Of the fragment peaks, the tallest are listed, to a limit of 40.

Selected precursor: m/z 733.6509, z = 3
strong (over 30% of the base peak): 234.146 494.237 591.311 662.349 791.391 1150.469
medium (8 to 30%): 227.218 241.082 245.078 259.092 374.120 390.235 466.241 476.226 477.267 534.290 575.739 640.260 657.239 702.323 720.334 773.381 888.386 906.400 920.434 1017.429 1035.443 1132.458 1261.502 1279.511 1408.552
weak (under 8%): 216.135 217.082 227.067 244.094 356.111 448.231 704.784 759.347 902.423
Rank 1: ENLHPEGEEDEEEAGGSGVSK (prob. 0.99)
Mods: none; Intensity explained: 98%; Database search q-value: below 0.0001; Organism: Danio rerio; Order not shown by the fragments: E1-N2, L3-H4, P5-E6, G7-E8, G18-V19, S20-K21
Interpreted peaks:
ion	m/z
y(7)	591.311
y(8)	662.349
y(9)	791.391
b(10)	1150.469
y(2)	234.146
b(4)	494.237
b(11)	1279.511
internal ED	245.078
internal EE-18	241.082
y(10)	920.434
b(9)	1035.443
y(6)	534.290
internal EE	259.092
b(8)	906.400
b(12)	1408.552
b(4)-18	476.226
b(10)-18	1132.458
b(8)-18	888.386
internal PEGEED	657.239
b(11)-18	1261.502
y(9)-18	773.381
y(4)	390.235
b(9)-18	1017.429
b(11)^2+	640.260
b(6)-18	702.323
y(5)	477.267
a(4)	466.241
b(6)	720.334
internal EED	374.120
b(10)^2+	575.739
b(7)-18	759.347
y(10)-18	902.423
internal ED-28	217.082
b(2)	244.094
internal EED-18	356.111
y(2)-18	216.135
b(2)-17	227.067
b(12)^2+	704.784

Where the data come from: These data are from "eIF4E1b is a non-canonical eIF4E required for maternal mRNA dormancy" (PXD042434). organism=Danio rerio. Protease: trypsin. Tandem mass spectra were obtained by HCD.